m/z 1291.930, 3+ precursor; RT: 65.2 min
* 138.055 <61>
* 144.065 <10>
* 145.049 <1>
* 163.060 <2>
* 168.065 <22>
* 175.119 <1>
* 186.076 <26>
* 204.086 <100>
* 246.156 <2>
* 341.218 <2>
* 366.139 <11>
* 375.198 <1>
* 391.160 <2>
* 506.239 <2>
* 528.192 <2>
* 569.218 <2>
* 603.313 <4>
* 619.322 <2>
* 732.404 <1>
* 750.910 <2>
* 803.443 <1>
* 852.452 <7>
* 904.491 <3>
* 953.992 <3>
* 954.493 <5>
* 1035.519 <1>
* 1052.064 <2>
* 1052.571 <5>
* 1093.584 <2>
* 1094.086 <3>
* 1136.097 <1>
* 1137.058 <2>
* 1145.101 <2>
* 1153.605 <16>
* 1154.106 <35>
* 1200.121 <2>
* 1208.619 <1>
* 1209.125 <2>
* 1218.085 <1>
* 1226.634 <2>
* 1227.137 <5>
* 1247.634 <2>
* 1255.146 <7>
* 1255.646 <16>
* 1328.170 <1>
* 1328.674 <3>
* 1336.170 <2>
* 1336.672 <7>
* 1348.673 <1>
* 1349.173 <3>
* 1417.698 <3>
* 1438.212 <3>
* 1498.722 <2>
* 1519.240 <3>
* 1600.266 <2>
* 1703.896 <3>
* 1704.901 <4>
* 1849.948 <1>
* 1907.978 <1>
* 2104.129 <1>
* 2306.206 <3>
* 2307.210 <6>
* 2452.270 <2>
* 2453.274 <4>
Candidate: VLQFDPGTKN(HexNAc4Hex5Fuc1)VTALLMEAR isolated at M+2
Estimated probability: 90%
Other contenders: n/a
Modifications: an N-glycan of composition HexNAc4Hex5Fuc1 on N10
Formula: C161H267N29O77S
Calculated mass: 3870.7589 Da
Matched intensity: 85%
Peak assignments:
* 138.055 <61> <HexNAc fragment oxonium>
* 144.065 <10> <HexNAc fragment oxonium>
* 145.049 <1> <unknown>
* 163.060 <2> <unknown>
* 168.065 <22> <HexNAc-2H2O oxonium>
* 175.119 <1> <y1+>
* 186.076 <26> <HexNAc-H2O oxonium>
* 204.086 <100> <HexNAc oxonium>
* 246.156 <2> <y2+>
* 341.218 <2> <b3+>
* 366.139 <11> <HexHexNAc oxonium>
* 375.198 <1> <y3+>
* 391.160 <2> <internal-QFD>
* 506.239 <2> <y4+>
* 528.192 <2> <Hex2HexNAc oxonium>
* 569.218 <2> <unknown>
* 603.313 <4> <b5+>
* 619.322 <2> <y5+>
* 732.404 <1> <y6+>
* 750.910 <2> <y14++>
* 803.443 <1> <y7+>
* 852.452 <7> <unknown>
* 904.491 <3> <y8+>
* 953.992 <3> <unknown>
* 954.493 <5> <unknown>
* 1035.519 <1> <unknown>
* 1052.064 <2> <Y0++>
* 1052.571 <5> <Y0++ isotope>
* 1093.584 <2> <unknown>
* 1094.086 <3> <unknown>
* 1136.097 <1> <unknown>
* 1137.058 <2> <unknown>
* 1145.101 <2> <unknown>
* 1153.605 <16> <Y1++>
* 1154.106 <35> <Y1++ isotope>
* 1200.121 <2> <unknown>
* 1208.619 <1> <unknown>
* 1209.125 <2> <unknown>
* 1218.085 <1> <unknown>
* 1226.634 <2> <Y1+Fuc++>
* 1227.137 <5> <Y1+Fuc++ isotope>
* 1247.634 <2> <unknown>
* 1255.146 <7> <Y2++>
* 1255.646 <16> <Y2++ isotope>
* 1328.170 <1> <Y2+Fuc++>
* 1328.674 <3> <Y2+Fuc++ isotope>
* 1336.170 <2> <Y3++>
* 1336.672 <7> <Y3++ isotope>
* 1348.673 <1> <unknown>
* 1349.173 <3> <unknown>
* 1417.698 <3> <unknown>
* 1438.212 <3> <unknown>
* 1498.722 <2> <unknown>
* 1519.240 <3> <unknown>
* 1600.266 <2> <unknown>
* 1703.896 <3> <unknown>
* 1704.901 <4> <unknown>
* 1849.948 <1> <unknown>
* 1907.978 <1> <unknown>
* 2104.129 <1> <unknown>
* 2306.206 <3> <Y1+>
* 2307.210 <6> <Y1+ isotope>
* 2452.270 <2> <Y1+Fuc+>
* 2453.274 <4> <Y1+Fuc+ isotope>

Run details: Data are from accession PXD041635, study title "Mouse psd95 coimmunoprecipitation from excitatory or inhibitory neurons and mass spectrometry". Biological source: Mus musculus. For digestion, trypsin was used. The peptide ions were fragmented by HCD; the mass spectrometer was LTQ.